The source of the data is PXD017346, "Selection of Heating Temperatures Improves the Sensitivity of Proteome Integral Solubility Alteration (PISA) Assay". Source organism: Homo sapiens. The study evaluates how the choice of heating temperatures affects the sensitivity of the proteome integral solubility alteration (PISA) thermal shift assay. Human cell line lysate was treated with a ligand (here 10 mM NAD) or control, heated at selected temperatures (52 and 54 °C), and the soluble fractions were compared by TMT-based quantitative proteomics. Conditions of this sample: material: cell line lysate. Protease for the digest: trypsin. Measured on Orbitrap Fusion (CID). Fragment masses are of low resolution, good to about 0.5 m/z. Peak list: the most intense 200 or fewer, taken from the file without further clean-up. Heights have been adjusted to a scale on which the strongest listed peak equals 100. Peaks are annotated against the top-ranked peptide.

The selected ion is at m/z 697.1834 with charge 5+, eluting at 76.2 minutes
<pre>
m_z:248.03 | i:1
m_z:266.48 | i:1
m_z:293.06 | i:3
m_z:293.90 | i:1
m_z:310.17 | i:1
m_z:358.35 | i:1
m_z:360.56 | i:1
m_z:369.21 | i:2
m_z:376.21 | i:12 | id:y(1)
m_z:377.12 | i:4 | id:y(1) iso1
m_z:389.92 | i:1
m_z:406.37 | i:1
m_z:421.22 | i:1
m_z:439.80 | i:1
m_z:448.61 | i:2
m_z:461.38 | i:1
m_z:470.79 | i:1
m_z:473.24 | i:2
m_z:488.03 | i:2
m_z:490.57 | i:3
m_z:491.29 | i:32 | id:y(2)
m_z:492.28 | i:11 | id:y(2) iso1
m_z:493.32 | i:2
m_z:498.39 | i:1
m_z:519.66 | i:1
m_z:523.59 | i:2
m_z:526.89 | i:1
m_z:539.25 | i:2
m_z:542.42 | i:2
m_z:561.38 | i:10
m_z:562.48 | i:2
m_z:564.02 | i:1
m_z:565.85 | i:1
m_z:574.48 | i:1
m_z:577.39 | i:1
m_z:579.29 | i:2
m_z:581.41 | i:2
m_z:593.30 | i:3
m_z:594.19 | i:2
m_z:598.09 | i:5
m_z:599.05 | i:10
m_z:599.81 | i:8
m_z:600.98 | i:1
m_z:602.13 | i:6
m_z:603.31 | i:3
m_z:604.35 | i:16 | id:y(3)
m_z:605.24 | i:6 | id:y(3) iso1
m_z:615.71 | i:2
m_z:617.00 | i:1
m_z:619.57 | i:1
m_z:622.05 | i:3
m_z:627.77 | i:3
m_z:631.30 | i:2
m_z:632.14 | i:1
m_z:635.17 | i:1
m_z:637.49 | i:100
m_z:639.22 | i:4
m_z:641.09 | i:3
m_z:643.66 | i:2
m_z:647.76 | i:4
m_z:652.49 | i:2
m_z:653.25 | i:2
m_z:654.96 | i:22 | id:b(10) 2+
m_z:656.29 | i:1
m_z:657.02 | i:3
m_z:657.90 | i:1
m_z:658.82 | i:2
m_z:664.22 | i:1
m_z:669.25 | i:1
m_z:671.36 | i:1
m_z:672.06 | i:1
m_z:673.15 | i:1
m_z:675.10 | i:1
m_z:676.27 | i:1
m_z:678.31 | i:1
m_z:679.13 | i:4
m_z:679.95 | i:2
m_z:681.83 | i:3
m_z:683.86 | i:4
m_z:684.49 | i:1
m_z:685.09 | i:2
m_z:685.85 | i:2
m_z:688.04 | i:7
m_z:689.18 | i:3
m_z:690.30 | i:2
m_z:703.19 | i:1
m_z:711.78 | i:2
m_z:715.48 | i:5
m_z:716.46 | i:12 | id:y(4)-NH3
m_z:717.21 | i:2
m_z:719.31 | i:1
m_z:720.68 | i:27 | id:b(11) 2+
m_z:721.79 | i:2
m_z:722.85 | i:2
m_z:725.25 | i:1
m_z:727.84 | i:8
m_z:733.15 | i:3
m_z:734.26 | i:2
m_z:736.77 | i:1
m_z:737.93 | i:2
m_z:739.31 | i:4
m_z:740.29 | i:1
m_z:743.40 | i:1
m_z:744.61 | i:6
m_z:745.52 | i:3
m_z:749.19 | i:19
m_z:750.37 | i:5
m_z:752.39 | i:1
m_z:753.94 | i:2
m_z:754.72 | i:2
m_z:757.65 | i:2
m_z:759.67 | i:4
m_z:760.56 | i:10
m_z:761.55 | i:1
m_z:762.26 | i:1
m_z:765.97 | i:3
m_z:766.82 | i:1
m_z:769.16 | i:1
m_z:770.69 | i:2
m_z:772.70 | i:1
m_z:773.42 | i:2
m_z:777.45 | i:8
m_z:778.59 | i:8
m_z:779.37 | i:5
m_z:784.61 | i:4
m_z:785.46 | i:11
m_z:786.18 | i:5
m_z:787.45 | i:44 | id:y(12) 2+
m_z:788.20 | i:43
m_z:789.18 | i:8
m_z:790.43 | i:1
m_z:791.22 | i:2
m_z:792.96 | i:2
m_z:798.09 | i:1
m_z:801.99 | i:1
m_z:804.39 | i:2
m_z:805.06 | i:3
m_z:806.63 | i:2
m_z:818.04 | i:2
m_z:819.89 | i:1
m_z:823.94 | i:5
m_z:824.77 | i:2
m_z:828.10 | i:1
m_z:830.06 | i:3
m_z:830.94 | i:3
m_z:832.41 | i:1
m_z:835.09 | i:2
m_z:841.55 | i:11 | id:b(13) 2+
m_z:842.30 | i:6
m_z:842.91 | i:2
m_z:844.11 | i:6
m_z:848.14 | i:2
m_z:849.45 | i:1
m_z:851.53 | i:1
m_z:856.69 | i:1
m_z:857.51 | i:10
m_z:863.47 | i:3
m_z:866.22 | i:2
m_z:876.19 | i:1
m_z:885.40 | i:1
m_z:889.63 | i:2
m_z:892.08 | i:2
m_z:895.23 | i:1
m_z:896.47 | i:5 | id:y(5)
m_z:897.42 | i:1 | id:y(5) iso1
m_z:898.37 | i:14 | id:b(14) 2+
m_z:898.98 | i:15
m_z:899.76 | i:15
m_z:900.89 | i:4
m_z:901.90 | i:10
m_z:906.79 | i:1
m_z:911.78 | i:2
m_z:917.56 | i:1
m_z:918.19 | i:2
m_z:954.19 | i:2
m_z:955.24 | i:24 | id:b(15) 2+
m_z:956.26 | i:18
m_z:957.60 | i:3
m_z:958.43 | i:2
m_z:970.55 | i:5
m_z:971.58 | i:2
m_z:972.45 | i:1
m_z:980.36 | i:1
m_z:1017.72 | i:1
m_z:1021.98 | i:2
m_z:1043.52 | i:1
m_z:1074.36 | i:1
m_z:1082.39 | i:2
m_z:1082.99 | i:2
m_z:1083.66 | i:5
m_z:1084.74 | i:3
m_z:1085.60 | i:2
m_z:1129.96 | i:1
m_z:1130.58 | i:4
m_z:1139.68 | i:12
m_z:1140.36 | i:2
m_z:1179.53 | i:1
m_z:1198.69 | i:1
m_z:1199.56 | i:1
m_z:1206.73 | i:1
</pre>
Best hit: [TMT6plex]-HLEGLSEEAIMELNLPTGIPIVYELDK[TMT6plex] [99%]
PTMs: a TMT 6/10/11-plex tag on the N-terminus and a TMT 6/10/11-plex tag on K27
Elemental formula: C152[13C]8H259N33[15N]2O48S
Protein match: Phosphoglycerate mutase 1 (PGAM1, P18669)
Protein positions: 196-222
Protein's organism: Homo sapiens
Measured neutral mass: 3480.881 Da
Stretches of unproven order: H1-I10, E12-L13, P16-V22, Y23-E24